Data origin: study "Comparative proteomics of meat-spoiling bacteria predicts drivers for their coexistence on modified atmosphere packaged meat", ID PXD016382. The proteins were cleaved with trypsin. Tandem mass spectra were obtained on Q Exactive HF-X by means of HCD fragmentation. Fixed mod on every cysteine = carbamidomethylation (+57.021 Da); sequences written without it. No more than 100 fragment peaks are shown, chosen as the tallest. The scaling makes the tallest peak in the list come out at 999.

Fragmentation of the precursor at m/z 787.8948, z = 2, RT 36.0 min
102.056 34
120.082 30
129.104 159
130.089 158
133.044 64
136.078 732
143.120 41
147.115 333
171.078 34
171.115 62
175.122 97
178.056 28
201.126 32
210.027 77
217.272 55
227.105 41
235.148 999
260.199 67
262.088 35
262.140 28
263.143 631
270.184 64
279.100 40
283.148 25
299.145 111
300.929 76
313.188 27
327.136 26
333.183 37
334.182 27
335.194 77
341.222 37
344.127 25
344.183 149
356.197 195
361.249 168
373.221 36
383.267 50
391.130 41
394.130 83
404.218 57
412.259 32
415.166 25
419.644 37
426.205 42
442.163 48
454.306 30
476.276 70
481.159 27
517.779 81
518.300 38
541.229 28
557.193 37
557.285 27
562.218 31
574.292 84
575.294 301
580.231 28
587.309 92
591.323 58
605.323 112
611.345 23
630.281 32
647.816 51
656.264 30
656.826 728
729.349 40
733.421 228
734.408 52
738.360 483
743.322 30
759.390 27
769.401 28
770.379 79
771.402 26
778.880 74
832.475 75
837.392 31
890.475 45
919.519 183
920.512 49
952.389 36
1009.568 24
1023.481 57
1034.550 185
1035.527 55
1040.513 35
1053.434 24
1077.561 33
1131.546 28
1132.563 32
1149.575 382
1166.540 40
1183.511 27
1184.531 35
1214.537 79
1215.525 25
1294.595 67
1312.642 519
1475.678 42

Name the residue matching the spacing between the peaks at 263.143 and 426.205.
The gap is 163.062, which matches tyrosine (Y), residue mass 163.063.

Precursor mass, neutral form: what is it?
Applying (m/z − 1.00728) × 2 yields 1573.775 Da.

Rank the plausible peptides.
#1 VYYDDSVKEDTLK 0.99

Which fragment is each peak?
102.056 -> immonium E | 129.104 -> y_1-H2O+ | 130.089 -> y_1-NH3+ | 136.078 -> immonium Y | 147.115 -> y_1+ | 235.148 -> a_2+ | 260.199 -> y_2+ | 263.143 -> b_2+ | 279.100 -> YD internal | 299.145 -> YY-CO internal | 327.136 -> YY internal | 361.249 -> y_3+ | 394.130 -> YDD internal | 426.205 -> b_3+ | 476.276 -> y_4+ | 481.159 -> YDDS internal | 517.779 -> y_9++ | 557.193 -> YYDD internal | 575.294 -> y_10++ | 587.309 -> y_5-H2O+ | 605.323 -> y_5+ | 647.816 -> y_11-H2O++ | 656.264 -> b_5+ | 656.826 -> y_11++ | 729.349 -> y_12-H2O++ | 733.421 -> y_6+ | 738.360 -> y_12++ | 778.880 -> p-H2O++ | 919.519 -> y_8+ | 1034.550 -> y_9+ | 1132.563 -> y_10-NH3+ | 1149.575 -> y_10+ | 1214.537 -> b_10+ | 1312.642 -> y_11+

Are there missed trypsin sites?
1: after K8.

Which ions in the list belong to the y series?
y1, y2, y3, y4, y5, y6, y8, y9, y10, y11 and y12.

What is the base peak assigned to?
The peak at m/z 235.148 comes from a_2+, that is, the first 2 residues (VY), charge 1+, minus CO.